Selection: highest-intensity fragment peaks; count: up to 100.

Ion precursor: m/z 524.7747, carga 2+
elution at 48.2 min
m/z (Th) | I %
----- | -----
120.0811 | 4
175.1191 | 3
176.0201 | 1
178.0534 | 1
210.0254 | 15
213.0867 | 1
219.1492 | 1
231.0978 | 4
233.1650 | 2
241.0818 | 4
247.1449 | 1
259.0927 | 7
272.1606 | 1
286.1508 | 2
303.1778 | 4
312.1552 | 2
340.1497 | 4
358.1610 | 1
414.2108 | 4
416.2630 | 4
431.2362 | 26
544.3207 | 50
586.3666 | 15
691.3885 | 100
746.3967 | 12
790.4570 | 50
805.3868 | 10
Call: EEVFIQQR - 99%
Modified residues: none
Formula: C46H73N13O15
Error: -0.1 ppm
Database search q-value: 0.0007
Organism: Homo sapiens
Observed mass: 1047.535 Da
Order not shown by the fragments: none
Explained peaks:
y5: 691.3885
y6: 790.4570
y4: 544.3207
y3: 431.2362
b2: 259.0927
a2: 231.0978
b2-H2O: 241.0818
b3-H2O: 340.1497
y2: 303.1778
y3-NH3: 414.2108
imm F: 120.0811
y1: 175.1191
y2-NH3: 286.1508
internal VF-CO: 219.1492
b3: 358.1610
internal VF: 247.1449

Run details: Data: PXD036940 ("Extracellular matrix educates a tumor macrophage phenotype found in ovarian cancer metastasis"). Organism of origin: Homo sapiens. Recorded for this sample: clinical group: ovarian cancer metastasis; extract: ECM enrichment, urea solubilization, trypsin digest. The sample was digested using trypsin. The peptides were measured on Q Exactive.